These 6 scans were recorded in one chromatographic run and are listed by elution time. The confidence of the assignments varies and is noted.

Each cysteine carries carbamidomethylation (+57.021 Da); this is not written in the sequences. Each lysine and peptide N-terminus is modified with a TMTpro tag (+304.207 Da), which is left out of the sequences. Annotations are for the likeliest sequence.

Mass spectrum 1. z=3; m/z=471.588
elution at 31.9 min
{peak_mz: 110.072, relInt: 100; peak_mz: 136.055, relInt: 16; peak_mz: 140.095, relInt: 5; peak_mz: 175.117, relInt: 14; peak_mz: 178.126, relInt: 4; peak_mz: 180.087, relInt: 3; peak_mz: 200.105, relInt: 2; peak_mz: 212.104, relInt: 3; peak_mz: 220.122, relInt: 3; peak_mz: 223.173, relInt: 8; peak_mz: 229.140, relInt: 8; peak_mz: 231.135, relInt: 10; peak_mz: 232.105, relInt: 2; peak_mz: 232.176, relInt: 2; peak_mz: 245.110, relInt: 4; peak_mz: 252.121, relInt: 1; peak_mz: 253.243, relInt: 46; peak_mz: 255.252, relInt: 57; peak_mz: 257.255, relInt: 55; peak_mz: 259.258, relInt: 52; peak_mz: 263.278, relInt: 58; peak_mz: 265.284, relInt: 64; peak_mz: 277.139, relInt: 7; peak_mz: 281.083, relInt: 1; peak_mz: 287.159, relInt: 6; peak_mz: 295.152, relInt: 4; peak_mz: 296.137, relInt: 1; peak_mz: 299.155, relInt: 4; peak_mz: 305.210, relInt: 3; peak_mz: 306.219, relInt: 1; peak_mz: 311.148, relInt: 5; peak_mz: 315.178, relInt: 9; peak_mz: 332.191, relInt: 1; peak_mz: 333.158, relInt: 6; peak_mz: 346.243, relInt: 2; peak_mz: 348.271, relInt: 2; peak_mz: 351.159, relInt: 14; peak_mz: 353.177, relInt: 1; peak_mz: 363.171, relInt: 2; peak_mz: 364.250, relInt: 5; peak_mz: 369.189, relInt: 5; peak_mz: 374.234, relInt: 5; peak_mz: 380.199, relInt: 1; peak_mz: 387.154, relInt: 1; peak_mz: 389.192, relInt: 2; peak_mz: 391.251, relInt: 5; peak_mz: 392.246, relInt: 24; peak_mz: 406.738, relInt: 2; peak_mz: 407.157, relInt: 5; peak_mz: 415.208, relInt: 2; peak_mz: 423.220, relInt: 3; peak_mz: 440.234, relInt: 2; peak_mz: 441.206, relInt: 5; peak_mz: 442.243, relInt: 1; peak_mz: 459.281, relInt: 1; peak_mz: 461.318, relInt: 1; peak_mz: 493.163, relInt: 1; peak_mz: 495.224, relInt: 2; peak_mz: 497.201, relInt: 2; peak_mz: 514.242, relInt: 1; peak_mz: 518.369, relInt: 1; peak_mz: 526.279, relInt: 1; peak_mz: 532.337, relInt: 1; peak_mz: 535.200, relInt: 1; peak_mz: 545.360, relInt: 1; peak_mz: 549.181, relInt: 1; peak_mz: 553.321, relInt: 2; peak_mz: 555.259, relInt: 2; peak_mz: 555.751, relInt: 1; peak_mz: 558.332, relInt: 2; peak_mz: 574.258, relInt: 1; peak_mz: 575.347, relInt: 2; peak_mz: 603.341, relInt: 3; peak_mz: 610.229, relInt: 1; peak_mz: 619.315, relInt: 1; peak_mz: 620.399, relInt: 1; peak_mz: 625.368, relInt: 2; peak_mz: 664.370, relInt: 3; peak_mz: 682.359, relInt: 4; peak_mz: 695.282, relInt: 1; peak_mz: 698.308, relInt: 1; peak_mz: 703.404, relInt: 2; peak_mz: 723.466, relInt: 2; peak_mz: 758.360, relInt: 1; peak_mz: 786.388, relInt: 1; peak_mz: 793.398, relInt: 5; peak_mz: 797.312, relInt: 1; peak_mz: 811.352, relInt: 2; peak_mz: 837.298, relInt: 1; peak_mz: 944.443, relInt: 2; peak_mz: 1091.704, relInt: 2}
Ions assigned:
175.117	y1 +R
440.234	y3 +QH
553.321	y4 +L
682.359	y5 +E
392.246	b1 +S
603.341	b3 +PN
295.152	y2-NH3
793.398	y6-NH3
364.250	a1
575.347	a3
110.072	H immonium
Putative IDs:
1. SPNQELQHR (prob. 0.60)
Observed mass: 1411.742 Da

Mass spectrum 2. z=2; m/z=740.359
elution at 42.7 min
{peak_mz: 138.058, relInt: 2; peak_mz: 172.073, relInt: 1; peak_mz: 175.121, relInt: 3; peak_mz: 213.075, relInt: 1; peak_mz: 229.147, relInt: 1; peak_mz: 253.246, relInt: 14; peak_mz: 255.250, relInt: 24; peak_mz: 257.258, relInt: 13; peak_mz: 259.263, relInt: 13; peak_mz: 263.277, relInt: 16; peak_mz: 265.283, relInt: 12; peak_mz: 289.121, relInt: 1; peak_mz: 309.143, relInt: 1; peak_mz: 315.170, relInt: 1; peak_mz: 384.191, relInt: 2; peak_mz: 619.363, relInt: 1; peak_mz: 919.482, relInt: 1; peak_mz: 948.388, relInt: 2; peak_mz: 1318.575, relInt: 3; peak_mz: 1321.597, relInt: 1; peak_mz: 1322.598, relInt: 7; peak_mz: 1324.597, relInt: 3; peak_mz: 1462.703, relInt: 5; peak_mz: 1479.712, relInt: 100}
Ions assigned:
175.121	y1 +R
948.388	y8
619.363	b3 +NIS
919.482	b6 +EGN
384.191	y3-NH3
1479.712	precursor
Putative IDs:
1. NISEGNCPER (prob. 0.80)
Observed mass: 1478.703 Da

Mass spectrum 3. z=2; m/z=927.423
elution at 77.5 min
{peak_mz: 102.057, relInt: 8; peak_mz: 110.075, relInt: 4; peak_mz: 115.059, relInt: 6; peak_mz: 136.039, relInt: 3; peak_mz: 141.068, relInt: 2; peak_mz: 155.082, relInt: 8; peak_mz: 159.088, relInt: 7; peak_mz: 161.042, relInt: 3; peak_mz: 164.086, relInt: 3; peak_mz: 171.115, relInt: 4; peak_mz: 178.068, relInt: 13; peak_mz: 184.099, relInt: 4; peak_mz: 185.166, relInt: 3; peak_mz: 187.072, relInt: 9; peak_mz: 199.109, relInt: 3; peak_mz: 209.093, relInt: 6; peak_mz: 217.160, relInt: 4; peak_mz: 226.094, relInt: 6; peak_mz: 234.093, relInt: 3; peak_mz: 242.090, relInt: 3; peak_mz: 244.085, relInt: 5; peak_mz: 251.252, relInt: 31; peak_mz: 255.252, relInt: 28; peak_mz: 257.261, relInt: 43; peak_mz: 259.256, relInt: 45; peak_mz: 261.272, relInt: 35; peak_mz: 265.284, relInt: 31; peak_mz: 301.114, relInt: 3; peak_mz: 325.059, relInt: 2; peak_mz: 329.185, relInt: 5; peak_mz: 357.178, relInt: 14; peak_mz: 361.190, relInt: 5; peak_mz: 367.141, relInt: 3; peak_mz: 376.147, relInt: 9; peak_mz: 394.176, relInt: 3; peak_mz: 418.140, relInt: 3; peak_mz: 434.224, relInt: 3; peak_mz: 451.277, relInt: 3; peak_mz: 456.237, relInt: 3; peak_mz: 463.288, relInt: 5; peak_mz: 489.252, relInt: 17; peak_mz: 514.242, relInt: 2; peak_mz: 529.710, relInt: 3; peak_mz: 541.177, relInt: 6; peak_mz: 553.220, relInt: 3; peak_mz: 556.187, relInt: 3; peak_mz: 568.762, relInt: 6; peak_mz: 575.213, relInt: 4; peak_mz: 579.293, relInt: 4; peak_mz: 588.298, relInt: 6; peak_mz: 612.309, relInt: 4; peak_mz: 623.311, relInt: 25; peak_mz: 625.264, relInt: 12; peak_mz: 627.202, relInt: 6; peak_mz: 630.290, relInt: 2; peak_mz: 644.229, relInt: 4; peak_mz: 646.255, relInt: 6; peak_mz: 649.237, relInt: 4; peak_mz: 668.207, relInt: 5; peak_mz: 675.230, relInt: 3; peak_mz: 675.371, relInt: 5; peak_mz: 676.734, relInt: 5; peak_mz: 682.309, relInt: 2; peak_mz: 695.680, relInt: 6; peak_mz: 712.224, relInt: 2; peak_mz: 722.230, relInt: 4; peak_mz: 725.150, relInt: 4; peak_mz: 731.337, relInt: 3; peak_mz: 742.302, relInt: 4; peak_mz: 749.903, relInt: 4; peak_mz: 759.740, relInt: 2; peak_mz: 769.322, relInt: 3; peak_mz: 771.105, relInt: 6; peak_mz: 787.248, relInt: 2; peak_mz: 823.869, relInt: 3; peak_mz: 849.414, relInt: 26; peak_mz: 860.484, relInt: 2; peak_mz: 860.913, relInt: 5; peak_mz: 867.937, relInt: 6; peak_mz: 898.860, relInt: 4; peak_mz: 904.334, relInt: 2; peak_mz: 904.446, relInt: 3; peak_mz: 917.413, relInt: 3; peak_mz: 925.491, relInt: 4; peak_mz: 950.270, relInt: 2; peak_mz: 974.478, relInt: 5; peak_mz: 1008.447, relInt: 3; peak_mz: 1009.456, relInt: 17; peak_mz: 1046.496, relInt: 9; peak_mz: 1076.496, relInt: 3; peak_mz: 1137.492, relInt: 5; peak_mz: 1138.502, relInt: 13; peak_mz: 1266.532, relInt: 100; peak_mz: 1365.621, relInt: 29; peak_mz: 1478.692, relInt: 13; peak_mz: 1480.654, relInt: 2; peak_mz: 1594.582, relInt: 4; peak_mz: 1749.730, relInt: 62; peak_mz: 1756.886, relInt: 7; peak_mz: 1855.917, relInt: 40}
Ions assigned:
376.147	y4
588.298	y6 +VI
463.288	b2 +GT
623.311	b3 +C
849.414	b5 +PE
1009.456	b6 +C
1137.492	b7 +Q
1266.532	b8 +E
1365.621	b9 +V
1478.692	b10 +I
301.114	y3-H2O
357.178	internal-QEV
418.140	internal-ECQ
Putative IDs:
1. GTCPECQEVIGGEN (prob. 0.99)
Modified residues: only the fixed ones
Molecular formula: C68[13C]7H121N19[15N]2O29S2
Cleavages seen: 8 of 13
Observed mass: 1852.831 Da
Cleavage: one end was not made by the enzyme
Residues the ladder does not order: G1-T2, P4-E5, G11-N14

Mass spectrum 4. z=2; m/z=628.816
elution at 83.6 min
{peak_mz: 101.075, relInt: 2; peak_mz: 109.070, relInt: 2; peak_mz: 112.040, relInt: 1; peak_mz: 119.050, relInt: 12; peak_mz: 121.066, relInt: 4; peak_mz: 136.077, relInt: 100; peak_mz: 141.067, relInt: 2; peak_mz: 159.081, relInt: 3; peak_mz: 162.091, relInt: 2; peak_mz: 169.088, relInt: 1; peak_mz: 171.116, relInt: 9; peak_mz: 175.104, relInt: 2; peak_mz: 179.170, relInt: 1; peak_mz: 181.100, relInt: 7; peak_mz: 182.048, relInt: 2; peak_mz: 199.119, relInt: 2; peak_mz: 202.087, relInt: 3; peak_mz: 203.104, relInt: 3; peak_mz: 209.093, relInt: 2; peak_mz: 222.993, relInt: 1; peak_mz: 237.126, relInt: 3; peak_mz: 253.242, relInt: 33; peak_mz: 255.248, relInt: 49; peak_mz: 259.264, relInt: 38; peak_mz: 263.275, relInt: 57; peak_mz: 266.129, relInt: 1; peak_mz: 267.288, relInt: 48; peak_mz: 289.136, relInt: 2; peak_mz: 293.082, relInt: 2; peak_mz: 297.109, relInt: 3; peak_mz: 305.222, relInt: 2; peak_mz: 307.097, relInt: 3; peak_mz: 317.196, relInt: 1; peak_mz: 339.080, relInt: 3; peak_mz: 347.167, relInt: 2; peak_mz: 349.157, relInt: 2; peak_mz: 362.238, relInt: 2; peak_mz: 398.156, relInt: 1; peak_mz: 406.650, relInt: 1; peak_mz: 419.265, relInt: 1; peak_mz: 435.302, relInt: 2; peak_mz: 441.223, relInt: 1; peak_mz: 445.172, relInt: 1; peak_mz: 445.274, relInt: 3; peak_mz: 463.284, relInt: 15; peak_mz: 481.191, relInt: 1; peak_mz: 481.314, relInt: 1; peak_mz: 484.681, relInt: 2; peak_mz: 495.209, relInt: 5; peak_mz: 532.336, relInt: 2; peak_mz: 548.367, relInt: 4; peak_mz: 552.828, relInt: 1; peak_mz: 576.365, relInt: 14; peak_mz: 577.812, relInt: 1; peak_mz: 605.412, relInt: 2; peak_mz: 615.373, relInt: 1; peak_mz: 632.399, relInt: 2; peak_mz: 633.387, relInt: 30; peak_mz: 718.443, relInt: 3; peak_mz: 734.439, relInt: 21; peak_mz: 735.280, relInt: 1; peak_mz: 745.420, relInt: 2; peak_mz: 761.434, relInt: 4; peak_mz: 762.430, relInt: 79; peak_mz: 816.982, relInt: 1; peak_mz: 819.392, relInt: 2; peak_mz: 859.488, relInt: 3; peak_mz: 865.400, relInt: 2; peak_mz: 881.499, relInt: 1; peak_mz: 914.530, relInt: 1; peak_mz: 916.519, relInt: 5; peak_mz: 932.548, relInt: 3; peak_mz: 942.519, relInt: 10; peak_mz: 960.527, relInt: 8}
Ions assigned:
297.109	y2 +YD
398.156	y3 +T
495.209	y4 +P
362.238	b1 +G
463.284	b2 +T
576.365	b3 +L
633.387	b4 +G
762.430	b5 +E
859.488	b6 +P
960.527	b7 +T
445.274	b2-H2O
615.373	b4-H2O
942.519	b7-H2O
548.367	a3
734.439	a5
136.077	Y immonium
Putative IDs:
1. GTLGEPTYD (prob. 0.99)
Modified residues: only the fixed ones
Molecular formula: C49[13C]7H86N10[15N]2O20
Cleavages seen: 7 of 8
Observed mass: 1255.617 Da
Cleavage: one end was not made by the enzyme
Residues the ladder does not order: Y8-D9

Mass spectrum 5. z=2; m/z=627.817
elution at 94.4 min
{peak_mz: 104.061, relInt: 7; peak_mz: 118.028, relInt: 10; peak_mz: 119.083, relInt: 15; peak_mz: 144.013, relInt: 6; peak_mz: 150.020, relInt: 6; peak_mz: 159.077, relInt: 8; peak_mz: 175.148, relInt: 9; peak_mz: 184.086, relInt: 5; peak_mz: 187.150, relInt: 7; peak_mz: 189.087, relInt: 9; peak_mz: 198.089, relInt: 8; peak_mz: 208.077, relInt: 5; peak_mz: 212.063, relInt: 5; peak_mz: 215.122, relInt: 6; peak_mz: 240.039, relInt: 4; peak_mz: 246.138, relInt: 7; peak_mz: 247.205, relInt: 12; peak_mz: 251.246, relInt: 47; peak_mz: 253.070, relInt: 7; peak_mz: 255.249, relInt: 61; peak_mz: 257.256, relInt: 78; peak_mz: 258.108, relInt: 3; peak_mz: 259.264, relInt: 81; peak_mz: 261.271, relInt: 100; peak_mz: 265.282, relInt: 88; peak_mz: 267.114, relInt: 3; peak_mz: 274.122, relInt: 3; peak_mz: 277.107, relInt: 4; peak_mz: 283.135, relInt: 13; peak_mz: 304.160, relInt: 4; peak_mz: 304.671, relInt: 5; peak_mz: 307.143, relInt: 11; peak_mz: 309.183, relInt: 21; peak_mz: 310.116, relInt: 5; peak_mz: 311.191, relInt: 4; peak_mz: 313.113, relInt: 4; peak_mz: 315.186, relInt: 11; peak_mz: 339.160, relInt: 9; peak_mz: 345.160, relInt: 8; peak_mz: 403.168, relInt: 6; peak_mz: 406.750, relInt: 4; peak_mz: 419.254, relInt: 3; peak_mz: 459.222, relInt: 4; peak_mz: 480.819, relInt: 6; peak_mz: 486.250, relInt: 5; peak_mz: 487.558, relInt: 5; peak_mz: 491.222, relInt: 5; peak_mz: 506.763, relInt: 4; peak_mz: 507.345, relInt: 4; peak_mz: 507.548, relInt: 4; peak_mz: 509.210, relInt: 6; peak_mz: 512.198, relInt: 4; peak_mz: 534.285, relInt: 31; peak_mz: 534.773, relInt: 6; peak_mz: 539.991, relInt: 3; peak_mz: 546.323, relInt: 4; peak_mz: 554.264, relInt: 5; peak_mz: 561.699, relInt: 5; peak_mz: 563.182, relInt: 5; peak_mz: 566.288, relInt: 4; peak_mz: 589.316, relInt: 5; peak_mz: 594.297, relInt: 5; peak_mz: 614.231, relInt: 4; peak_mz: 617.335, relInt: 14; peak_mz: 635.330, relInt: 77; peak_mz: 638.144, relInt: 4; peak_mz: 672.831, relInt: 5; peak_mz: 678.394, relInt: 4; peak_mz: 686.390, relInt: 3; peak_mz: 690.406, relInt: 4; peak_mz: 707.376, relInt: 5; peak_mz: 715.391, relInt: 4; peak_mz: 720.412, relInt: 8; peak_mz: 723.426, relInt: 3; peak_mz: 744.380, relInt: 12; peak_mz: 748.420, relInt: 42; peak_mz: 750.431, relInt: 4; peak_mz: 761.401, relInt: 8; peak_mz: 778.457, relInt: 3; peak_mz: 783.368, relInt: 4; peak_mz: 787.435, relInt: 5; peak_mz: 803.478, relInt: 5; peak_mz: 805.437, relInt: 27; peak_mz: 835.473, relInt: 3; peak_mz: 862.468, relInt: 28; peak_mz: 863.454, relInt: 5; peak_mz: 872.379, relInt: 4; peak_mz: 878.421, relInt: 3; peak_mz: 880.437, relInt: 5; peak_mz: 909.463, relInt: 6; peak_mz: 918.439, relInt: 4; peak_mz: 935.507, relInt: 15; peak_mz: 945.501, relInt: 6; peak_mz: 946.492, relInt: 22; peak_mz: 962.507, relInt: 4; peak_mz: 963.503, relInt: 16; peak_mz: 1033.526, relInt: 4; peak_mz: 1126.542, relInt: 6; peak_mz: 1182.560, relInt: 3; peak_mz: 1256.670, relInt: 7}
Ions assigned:
419.254	b1 +N
534.285	b2 +D
635.330	b3 +T
748.420	b4 +L
805.437	b5 +G
862.468	b6 +G
963.503	b7 +T
274.122	y2-H2O
787.435	b5-H2O
945.501	b7-H2O
946.492	b7-NH3
935.507	a7
Putative IDs:
1. NDTLGGTCL (prob. 0.99)
Modified residues: only the fixed ones
Molecular formula: C45[13C]7H88N12[15N]2O19S
Cleavages seen: 7 of 8
Species: Cricetulus griseus
Observed mass: 1253.619 Da
Cleavage: one end was not made by the enzyme
Residues the ladder does not order: C8-L9

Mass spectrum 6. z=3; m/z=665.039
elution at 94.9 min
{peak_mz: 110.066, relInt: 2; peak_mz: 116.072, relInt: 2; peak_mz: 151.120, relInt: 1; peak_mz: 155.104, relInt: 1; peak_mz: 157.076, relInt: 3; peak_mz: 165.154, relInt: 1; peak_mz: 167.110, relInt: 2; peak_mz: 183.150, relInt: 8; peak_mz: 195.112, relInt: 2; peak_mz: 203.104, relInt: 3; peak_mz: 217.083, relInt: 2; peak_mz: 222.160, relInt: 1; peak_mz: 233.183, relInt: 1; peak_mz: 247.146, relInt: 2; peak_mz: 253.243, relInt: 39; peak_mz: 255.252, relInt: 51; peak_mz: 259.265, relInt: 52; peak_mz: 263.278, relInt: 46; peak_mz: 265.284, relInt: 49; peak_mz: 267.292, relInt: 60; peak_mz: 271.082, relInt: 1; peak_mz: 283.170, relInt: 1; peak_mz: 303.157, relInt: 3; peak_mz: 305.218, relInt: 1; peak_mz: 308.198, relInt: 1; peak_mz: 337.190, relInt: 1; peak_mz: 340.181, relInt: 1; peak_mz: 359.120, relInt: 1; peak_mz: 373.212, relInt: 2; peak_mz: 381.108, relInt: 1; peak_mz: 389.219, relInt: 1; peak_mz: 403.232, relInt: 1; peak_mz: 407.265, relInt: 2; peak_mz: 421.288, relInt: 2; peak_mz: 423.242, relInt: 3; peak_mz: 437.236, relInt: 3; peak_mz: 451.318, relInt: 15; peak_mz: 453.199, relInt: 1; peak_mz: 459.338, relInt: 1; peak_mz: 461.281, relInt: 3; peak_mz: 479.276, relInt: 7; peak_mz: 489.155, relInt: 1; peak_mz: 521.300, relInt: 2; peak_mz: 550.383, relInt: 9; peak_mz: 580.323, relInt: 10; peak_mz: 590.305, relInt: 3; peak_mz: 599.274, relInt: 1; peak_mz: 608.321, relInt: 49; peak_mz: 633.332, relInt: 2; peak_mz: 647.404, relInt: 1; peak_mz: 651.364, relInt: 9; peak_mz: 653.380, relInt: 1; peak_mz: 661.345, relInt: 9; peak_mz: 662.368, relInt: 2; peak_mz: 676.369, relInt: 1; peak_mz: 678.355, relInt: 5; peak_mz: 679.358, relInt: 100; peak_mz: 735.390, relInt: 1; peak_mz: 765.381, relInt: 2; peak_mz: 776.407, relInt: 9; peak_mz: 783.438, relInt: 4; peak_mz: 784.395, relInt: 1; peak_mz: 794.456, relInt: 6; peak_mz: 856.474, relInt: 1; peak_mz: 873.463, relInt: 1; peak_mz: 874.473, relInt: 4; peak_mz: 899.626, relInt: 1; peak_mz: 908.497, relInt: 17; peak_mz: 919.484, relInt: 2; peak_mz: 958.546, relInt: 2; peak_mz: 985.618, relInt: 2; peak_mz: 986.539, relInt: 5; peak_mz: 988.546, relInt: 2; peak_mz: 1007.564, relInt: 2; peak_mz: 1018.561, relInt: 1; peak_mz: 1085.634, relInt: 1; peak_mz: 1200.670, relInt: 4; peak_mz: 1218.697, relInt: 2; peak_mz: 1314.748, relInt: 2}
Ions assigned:
451.318	y1 +K
550.383	y2 +V
794.456	y4 +ED
908.497	y5 +N
1007.564	y6 +V
1314.748	y9 +PPL
479.276	b2 +SS
608.321	b3 +E
679.358	b4 +A
776.407	b5 +P
873.463	b6 +P
986.539	b7 +L
1085.634	b8 +V
647.404	y3-H2O
389.219	y4-NH3^2
1200.670	y8-NH3
590.305	b3-H2O
661.345	b4-H2O
580.323	a3
651.364	a4
958.546	a7
308.198	internal-PPL
359.120	internal-NED
407.265	internal-PPLV
Putative IDs:
1. SSEAPPLVNEDVK (prob. 0.99)
Modified residues: only the fixed ones
Molecular formula: C75[13C]14H147N17[15N]4O29
Cleavages seen: 10 of 12
Species: Cricetulus griseus
Observed mass: 1992.095 Da
Cleavage: one end was not made by the enzyme
Residues the ladder does not order: S1-S2, E10-D11

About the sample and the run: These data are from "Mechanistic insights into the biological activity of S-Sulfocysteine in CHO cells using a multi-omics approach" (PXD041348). The sample was sourced from Cricetulus griseus. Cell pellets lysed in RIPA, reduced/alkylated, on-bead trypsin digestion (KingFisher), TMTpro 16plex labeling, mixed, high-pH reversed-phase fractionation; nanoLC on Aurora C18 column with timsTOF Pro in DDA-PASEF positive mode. Conditions of this sample: run type: fraction series; strain: CHO-K1 GS; material: cells; extract: tryptic peptides, high pH reversed-phase fraction; fraction: fraction 1. Enzyme used for proteolysis: trypsin. For these measurements the instrument was timsTOF Pro.